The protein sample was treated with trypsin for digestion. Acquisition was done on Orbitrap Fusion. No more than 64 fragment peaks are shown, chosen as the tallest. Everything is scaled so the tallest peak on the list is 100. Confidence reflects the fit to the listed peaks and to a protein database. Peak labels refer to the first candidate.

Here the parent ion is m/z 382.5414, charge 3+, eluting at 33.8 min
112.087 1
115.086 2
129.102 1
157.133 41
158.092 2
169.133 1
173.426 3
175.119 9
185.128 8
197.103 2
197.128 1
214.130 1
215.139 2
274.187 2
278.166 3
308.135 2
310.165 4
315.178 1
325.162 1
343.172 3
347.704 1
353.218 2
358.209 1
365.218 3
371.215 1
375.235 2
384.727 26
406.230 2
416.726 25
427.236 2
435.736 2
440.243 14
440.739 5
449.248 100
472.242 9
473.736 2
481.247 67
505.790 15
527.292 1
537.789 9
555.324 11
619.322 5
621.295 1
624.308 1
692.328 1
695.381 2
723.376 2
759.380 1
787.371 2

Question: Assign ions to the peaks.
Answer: 175.119 y1 +R, 274.187 y2 +V, 375.235 y3 +T, 619.322 y5 +PM(ox), 310.165 y5 2+, 416.726 y7 2+ +GR, 481.247 y8 2+ +E, 537.789 y9 2+ +L, 185.128 b2 +AL, 527.292 b5 +EGR, 158.092 y1-NH3, 358.209 y3-NH3, 555.324 y5-CH4SO, 278.166 y5-CH4SO 2+, 384.727 y7-CH4SO 2+, 449.248 y8-CH4SO 2+, 472.242 y8-H2O 2+, 505.790 y9-CH4SO 2+, 157.133 a2, 214.130 int GR, 325.162 int EGR-H2O, 343.172 int EGR, 112.087 imm. R-NH3

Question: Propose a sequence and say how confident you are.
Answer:
1. ALEGRPM(ox)TVR, confident, 99%